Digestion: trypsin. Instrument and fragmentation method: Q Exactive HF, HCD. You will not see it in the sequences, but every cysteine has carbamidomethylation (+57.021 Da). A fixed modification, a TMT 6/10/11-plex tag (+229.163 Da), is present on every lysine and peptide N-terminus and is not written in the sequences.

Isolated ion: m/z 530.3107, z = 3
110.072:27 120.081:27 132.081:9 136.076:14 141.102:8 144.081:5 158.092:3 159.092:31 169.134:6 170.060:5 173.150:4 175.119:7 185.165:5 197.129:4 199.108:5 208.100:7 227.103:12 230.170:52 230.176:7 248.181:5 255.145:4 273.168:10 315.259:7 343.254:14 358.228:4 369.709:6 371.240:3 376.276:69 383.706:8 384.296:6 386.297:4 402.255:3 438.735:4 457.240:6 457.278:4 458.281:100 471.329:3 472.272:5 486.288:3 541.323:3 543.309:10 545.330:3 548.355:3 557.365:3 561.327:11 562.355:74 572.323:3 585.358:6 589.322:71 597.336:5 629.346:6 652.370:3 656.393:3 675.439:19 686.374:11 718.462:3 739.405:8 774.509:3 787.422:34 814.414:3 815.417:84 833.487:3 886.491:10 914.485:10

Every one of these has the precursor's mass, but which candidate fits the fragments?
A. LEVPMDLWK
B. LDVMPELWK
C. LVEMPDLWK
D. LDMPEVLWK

D, that is, LDMPEVLWK.

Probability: 0.99
Marked peaks: y1 +K (376.28); y2 +W (562.36); y3 +L (675.44); y4 +V (774.51); b1 +L (343.25); b2 +D (458.28); b3 +M (589.32); b4 +P (686.37); b5 +E (815.42); b6 +V (914.49); y2-17 (545.33); y2-17^2 (273.17); a1 (315.26); a3 (561.33); a5 (787.42); a6 (886.49); int(PE-28) (199.11); int(PE) (227.10); imm W (159.09); intact tag (230.17)